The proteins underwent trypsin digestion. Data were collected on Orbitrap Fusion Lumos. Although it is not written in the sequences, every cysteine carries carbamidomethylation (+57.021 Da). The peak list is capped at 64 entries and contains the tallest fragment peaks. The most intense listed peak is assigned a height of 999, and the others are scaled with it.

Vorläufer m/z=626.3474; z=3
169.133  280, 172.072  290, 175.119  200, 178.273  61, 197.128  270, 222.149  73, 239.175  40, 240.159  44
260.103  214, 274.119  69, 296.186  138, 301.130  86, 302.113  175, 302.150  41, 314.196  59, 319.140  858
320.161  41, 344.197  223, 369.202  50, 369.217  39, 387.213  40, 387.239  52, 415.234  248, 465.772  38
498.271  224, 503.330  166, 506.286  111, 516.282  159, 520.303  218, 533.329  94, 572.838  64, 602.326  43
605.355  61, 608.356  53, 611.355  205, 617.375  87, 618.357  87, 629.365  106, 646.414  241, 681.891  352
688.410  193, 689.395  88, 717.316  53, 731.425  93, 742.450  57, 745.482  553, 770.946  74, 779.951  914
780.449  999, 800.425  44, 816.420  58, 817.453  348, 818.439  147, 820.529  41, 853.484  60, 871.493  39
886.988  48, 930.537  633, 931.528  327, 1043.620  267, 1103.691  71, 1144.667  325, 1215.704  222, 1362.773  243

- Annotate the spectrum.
  y1 +R at 175.12, y4 +SIK at 503.33, y5 +N at 617.38, y6 +A at 688.41, y7 +E at 817.45, y8 +I at 930.54, y8++ at 465.77, y9 +I at 1043.62, y10 +T at 1144.67, y10++ at 572.84, y11 +A at 1215.70, y11++ at 608.36, y12 +F at 1362.77, y12++ at 681.89, y13++ +V at 731.43, y14++ +P at 779.95, y14+++ at 520.30, y15++ +F at 853.48, b2 +NG at 172.07, b3 +F at 319.14, y7-NH3 at 800.43, y14-H2O++ at 770.95, b3-H2O at 301.13, b3-NH3 at 302.11, PV-CO internal at 169.13, PV internal at 197.13, GFP internal at 302.15, FAT internal at 320.16, FPV internal at 344.20, PVFA internal at 415.23, PVFAT internal at 516.28, PVFATI internal at 629.37, y14++ iso1 at 780.45

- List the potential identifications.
  NGFPVFATIIEANSIKR (prob. 0.99)